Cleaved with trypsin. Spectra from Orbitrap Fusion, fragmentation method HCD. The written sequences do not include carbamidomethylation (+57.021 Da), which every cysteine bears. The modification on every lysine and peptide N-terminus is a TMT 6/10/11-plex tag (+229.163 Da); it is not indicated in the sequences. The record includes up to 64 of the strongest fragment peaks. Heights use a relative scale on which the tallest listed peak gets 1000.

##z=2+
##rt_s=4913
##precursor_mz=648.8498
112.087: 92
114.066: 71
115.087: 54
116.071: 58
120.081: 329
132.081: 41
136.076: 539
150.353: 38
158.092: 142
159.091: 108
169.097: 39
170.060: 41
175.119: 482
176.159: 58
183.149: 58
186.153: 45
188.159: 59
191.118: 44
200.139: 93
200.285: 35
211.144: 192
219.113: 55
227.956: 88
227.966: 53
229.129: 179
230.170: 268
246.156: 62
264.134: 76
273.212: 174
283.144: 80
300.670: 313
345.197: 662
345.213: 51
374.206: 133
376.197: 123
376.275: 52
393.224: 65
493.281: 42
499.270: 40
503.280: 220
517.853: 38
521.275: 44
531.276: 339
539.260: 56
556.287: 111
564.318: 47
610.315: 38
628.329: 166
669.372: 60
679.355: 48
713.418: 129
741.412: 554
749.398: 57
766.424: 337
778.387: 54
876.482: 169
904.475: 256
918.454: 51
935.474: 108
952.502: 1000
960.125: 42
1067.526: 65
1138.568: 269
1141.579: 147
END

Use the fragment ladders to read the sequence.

Neutral precursor mass: 1295.685 Da, from m/z 648.8498 at charge 2+.

y series read C-terminus first; origin at water plus a proton (19.018):
y1 175.119: +156.101 = R
y2 246.156: +71.037 = A
y3 393.224: +147.068 = F
y4 556.287: +163.063 = Y
y5 669.372: +113.085 = L/I
y6 766.424: +97.052 = P
y7 952.502: +186.078 = W
From the last y ion to the whole peptide (MH+): 344.19 = D with the terminal +229.16

Stepping through the b ions from the N-terminus, beginning from a proton (1.007):
b1 345.197: +344.190 = D with the terminal +229.16
b2 531.276: +186.079 = W
b3 628.329: +97.053 = P
b4 741.412: +113.083 = L/I
b5 904.475: +163.063 = Y
Gap from the last b ion to MH+ - H2O: 374.21 = an open gap

The assignment is DWPLYFAR, and calculation gives its mass as 1295.687 Da. Note that the steps do not separate L from I.

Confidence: very high, 99%
Ions assigned: [(112.09, "Imm-R-NH3"), (120.08, "Imm-F"), (136.08, "Imm-Y"), (158.09, "y1-NH3"), (159.09, "Imm-W"), (175.12, "y1"), (183.15, "internal PL-CO"), (191.12, "internal FA-CO"), (211.14, "internal PL"), (219.11, "internal FA"), (229.13, "y2-NH3"), (230.17, "cleaved tag"), (246.16, "y2"), (345.20, "b1"), (374.21, "internal PLY"), (376.20, "y3-NH3"), (393.22, "y3"), (503.28, "a2"), (521.28, "internal PLYF"), (531.28, "b2"), (539.26, "y4-NH3"), (556.29, "y4"), (610.32, "b3-H2O"), (628.33, "b3"), (669.37, "y5"), (713.42, "a4"), (741.41, "b4"), (749.40, "y6-NH3"), (766.42, "y6"), (876.48, "a5"), (904.48, "b5"), (935.47, "y7-NH3"), (952.50, "y7")]